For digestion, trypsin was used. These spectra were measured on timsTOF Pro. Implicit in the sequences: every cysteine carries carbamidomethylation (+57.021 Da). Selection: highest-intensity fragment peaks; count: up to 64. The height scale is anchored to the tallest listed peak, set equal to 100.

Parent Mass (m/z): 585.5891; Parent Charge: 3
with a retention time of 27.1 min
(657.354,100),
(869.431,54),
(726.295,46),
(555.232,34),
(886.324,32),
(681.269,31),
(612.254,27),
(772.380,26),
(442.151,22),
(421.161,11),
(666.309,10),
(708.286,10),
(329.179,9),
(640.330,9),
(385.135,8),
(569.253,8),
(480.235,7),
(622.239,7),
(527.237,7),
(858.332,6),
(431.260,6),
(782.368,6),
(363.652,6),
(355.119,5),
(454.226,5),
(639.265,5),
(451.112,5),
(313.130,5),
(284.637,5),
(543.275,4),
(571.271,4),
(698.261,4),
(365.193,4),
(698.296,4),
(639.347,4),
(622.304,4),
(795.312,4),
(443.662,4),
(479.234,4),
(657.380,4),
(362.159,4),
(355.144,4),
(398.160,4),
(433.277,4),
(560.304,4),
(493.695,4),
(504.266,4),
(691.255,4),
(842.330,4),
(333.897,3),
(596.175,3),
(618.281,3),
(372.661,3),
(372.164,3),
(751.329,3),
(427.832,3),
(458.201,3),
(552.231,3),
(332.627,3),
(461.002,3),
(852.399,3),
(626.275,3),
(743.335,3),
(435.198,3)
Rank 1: SCHGIGNCPDPENLGK (prob. 99%)
Modifications: only the fixed ones | Precursor mass error: -3.3 ppm | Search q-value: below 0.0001 | Protein: LOW QUALITY PROTEIN: A disintegrin and metalloproteinase with thrombospondin motifs adt-1-like (LOC113076415, A0A6P6N9D3) | Observed mass: 1753.745 Da | Residues whose order the peaks leave open: S1-G4, N13-K16
Ions assigned: y6 2+ (329.179), internal CHG (355.119), b7 2+ (363.652), internal HGIG (365.193), y4 (431.260), b4 (442.151), b8 2+ (443.662), internal PENL (454.226), a5 (527.237), y5-NH3 (543.275), b5 (555.232), y5 (560.304), b6 (612.254), y6-H2O (639.347), y6-NH3 (640.330), y6 (657.354), internal PDPENL (666.309), a7 (698.296), b7-H2O (708.286), b7 (726.295), y7 (772.380), y8-NH3 (852.399), a8 (858.332), y8 (869.431), b8 (886.324)